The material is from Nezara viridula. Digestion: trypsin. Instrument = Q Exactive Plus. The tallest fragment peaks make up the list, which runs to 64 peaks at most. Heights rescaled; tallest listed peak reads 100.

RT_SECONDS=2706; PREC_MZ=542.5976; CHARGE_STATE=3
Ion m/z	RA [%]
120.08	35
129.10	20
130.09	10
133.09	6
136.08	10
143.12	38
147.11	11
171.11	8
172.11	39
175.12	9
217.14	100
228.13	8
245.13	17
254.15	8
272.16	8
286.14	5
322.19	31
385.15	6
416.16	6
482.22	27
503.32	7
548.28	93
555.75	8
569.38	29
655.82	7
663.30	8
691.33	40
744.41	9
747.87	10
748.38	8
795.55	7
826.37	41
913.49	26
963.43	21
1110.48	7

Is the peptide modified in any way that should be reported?
The answer is no.

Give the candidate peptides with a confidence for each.
MLASLFHYDPEFR 99%

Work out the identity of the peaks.
217.14 → a2
548.28 → y4
826.37 → y6
691.33 → y11^2
120.08 → imm F
322.19 → y2
482.22 → y7^2
963.43 → y7
245.13 → b2
747.87 → y12^2
136.08 → imm Y
175.12 → y1
254.15 → int(LAS-H2O)
272.16 → int(LAS)
663.30 → y5
555.75 → y8^2
655.82 → y10^2
416.16 → int(HYD)

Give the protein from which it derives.
Brix domain-containing protein (NEZAVI_LOCUS8684, A0A9P0HC00), residues 226 to 238.

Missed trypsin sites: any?
Missed sites: 0.

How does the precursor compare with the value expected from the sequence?
Calculation gives m/z 542.5975, hence an error of +0.1 ppm.